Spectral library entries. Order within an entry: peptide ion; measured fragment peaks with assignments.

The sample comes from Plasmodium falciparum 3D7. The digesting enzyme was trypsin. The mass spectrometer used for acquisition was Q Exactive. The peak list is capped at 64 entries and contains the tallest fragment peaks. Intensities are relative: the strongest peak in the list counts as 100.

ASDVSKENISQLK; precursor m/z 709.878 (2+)
129.10 17 y_1-H2O
130.09 8 y_1-NH3
139.92 4
147.11 9 y_1
153.37 4
256.09 15 b_3-H2O
260.20 7 y_2
274.10 29 b_3
321.33 4
327.17 5 int(SKE-H2O)
345.18 5 int(SKE)
411.85 5
475.28 11 y_4
573.34 11 y_10++
831.47 18 y_7
1046.58 29 y_9
1367.52 15
1418.75 100 precursor
Probability: 0.99

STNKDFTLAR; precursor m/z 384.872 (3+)
120.08 46 immonium F
129.07 4
129.10 63
130.09 14
136.08 14
143.08 25
147.11 28
155.08 12
157.13 6
158.09 6 y_1-NH3
161.09 22 a_2
171.08 5 b_2-H2O
175.12 49 y_1
186.62 16
189.09 20 b_2
209.09 17
212.10 8
218.15 6
225.04 22
226.12 27
229.13 14 y_2-NH3
239.09 21
242.19 5
244.13 9 int(KD)
246.16 65 y_2
272.07 12
275.17 31
280.17 7
291.03 11
295.10 6
299.06 7
324.16 4
324.20 4
324.65 5
333.17 18
341.15 5
342.21 7 y_3-NH3
358.17 5 int(NKD)
359.24 100 y_3
361.18 4
367.20 5
369.22 6
372.22 97
416.26 4
425.74 7 y_7++
430.74 16
431.23 7 b_4
442.28 5 y_4-H2O
458.26 17
460.29 55 y_4
465.25 5
477.24 5
482.76 12 y_8++
485.31 4
496.24 5
546.25 15 b_5
585.34 5
589.35 14 y_5-H2O
607.36 39 y_5
669.36 34
679.37 6
693.32 9 b_6
704.37 8 y_6-H2O
722.38 73 y_6
Probability: 0.99

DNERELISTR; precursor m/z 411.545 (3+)
120.08 2
129.10 15
130.09 6
136.08 11
147.11 8
158.09 3 y_1-NH3
175.12 29 y_1
185.06 4
189.09 2 int(ST)
195.54 2
197.13 4
197.48 1
199.18 4
201.12 2 int(IS)
212.07 2 b_2-H2O
213.05 3 b_2-NH3
225.12 2
230.08 3 b_2
238.64 2 y_4++
259.14 3 y_2-NH3
266.63 2
276.17 8 y_2
278.15 3
282.14 3
314.12 3 b_5-NH3++
319.17 2
321.08 2
347.66 4
357.17 2
361.81 3
363.20 100 y_3
365.18 14
369.20 5
373.22 4
376.26 12
382.17 3
402.21 7
437.76 14 y_7++
448.27 9
459.26 8 y_4-NH3
476.28 47 y_4
490.00 3
493.78 2 y_8-NH3++
498.19 3 b_4-NH3
502.28 23 y_8++
515.23 6 b_4
523.54 3
532.26 18
540.31 14
550.28 3
559.30 3 y_9++
579.28 7
598.26 4
609.23 4
627.23 10 b_5-NH3
631.33 3
644.26 26 b_5
712.32 8
718.41 3 y_6
729.35 6 a_6
740.32 11 b_6-NH3
757.35 25 b_6
822.44 7
985.54 7 y_8-H2O
Probability: 0.99

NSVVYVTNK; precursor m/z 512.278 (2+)
129.07 6
129.10 18 y_1-H2O
130.09 3 y_1-NH3
136.08 9 immonium Y
147.11 7 y_1
156.08 3
157.06 15
159.11 8 int(SV-CO)
171.15 6 int(VV-CO)
174.09 30 a_2
184.07 9 b_2-H2O
185.06 2 b_2-NH3
185.17 3
187.11 6 int(SV)
199.14 3 int(VV)
201.12 3 int(VT)
202.08 40 b_2
209.09 2
216.10 4 int(TN)
224.10 6
226.12 6
235.14 14 int(VY-CO)
239.10 3
243.15 2 y_2-H2O
244.13 5 y_2-NH3
248.10 2
253.13 2
255.15 9
256.13 10
261.16 22 y_2
263.14 23 int(VY)
265.13 8
266.11 6
267.10 2
273.16 4 a_3
283.14 36 b_3-H2O
284.12 13 b_3-NH3
286.18 2 int(SVV)
296.16 2
301.15 48 b_3
309.16 2
317.19 2
327.17 6
344.19 4 y_3-H2O
345.18 8 y_3-NH3
362.20 68 y_3
364.18 2 int(YVT)
383.19 2 b_4-NH3
400.22 4 b_4
443.26 5 y_4-H2O
461.27 31 y_4
463.26 2 int(VYVT)
480.76 3
532.27 2
560.28 2
606.32 2 y_5-H2O
624.33 81 y_5
660.81 3
706.38 2 y_6-NH3
723.40 100 y_6
743.90 2
822.47 43 y_7
909.49 3
919.49 15
Probability: 0.99